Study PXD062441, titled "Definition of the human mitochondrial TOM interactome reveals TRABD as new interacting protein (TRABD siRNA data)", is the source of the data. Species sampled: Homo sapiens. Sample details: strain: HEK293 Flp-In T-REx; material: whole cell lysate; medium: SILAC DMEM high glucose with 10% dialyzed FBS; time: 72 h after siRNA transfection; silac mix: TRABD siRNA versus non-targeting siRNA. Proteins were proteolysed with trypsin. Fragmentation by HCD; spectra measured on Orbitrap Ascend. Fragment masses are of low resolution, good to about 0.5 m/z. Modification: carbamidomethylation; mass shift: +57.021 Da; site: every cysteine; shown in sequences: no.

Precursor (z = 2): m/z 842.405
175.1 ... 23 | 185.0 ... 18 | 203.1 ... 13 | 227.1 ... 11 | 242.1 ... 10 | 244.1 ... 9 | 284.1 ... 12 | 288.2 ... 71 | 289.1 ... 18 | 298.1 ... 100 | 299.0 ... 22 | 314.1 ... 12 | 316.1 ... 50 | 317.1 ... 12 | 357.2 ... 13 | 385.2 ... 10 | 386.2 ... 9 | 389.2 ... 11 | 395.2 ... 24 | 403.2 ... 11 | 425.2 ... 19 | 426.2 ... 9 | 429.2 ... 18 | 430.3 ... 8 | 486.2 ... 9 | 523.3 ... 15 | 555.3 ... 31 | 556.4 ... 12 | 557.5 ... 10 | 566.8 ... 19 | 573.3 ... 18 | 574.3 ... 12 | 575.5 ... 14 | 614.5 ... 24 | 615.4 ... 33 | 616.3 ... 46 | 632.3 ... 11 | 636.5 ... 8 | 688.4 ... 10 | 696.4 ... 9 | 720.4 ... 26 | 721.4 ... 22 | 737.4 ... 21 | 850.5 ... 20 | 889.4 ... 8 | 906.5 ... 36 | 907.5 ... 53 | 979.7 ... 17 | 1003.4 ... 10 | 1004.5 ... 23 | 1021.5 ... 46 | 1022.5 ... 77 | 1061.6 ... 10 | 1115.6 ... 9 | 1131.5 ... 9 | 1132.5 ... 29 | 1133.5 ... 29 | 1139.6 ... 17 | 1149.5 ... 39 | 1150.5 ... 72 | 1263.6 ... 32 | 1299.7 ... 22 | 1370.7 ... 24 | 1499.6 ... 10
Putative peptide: SPEACCELTLQPLR(+10.01)
Confidence: 99%
Backbone bonds with an ion: 10 of 13 | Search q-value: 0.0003 | Source protein: Uroporphyrinogen decarboxylase (UROD, P06132) | Residues: 61-74 | Taxon: Homo sapiens | Neutral mass: 1682.795 Da
Fragment assignments:
175.1 ... 23 <?> | 185.0 ... 18 <y1 or b2> | 203.1 ... 13 <?> | 227.1 ... 11 <?> | 242.1 ... 10 <?> | 244.1 ... 9 <?> | 284.1 ... 12 <?> | 288.2 ... 71 <?> | 289.1 ... 18 <?> | 298.1 ... 100 <y2> | 299.0 ... 22 <?> | 314.1 ... 12 <b3> | 316.1 ... 50 <?> | 317.1 ... 12 <?> | 357.2 ... 13 <a4> | 385.2 ... 10 <b4> | 386.2 ... 9 <?> | 389.2 ... 11 <?> | 395.2 ... 24 <y3> | 403.2 ... 11 <?> | 425.2 ... 19 <?> | 426.2 ... 9 <?> | 429.2 ... 18 <?> | 430.3 ... 8 <?> | 486.2 ... 9 <?> | 523.3 ... 15 <y4> | 555.3 ... 31 <?> | 556.4 ... 12 <?> | 557.5 ... 10 <?> | 566.8 ... 19 <?> | 573.3 ... 18 <?> | 574.3 ... 12 <?> | 575.5 ... 14 <?> | 614.5 ... 24 <?> | 615.4 ... 33 <?> | 616.3 ... 46 <?> | 632.3 ... 11 <?> | 636.5 ... 8 <y5> | 688.4 ... 10 <?> | 696.4 ... 9 <?> | 720.4 ... 26 <y6-NH3> | 721.4 ... 22 <?> | 737.4 ... 21 <y6> | 850.5 ... 20 <y7> | 889.4 ... 8 <?> | 906.5 ... 36 <?> | 907.5 ... 53 <?> | 979.7 ... 17 <y8> | 1003.4 ... 10 <?> | 1004.5 ... 23 <?> | 1021.5 ... 46 <?> | 1022.5 ... 77 <?> | 1061.6 ... 10 <?> | 1115.6 ... 9 <?> | 1131.5 ... 9 <?> | 1132.5 ... 29 <?> | 1133.5 ... 29 <?> | 1139.6 ... 17 <y9> | 1149.5 ... 39 <?> | 1150.5 ... 72 <?> | 1263.6 ... 32 <?> | 1299.7 ... 22 <y10> | 1370.7 ... 24 <y11> | 1499.6 ... 10 <y12 or b13>